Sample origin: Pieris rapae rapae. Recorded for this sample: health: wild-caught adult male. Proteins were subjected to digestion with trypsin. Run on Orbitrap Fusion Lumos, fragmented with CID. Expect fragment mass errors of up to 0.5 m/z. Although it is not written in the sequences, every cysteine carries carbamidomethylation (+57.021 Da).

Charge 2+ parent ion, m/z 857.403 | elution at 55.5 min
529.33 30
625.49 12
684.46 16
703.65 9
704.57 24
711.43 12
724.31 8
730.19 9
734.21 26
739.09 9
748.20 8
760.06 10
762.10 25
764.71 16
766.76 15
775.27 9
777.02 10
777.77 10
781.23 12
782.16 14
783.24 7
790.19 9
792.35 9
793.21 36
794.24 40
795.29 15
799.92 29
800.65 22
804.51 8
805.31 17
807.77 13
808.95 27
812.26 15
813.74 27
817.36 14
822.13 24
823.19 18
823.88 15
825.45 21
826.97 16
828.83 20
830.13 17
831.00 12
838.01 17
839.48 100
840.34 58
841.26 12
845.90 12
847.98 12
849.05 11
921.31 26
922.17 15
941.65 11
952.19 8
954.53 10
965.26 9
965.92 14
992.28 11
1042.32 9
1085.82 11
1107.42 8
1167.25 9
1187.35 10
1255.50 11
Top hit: DACLFDAGAPAVQHNK, 90%
PTMs: only the fixed ones
Theoretical neutral mass: 1712.7941 Da
Bond coverage: 4 of 15
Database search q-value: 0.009
Order not fixed by the main ion series: A2-C3, L4-F5, A7-K16
What each peak is:
992.28 → y10
1107.42 → y11
684.46 → y13^2
799.92 → y15^2
775.27 → b7-H2O or y7-H2O
793.21 → b7 or y7
921.31 → y9 or b9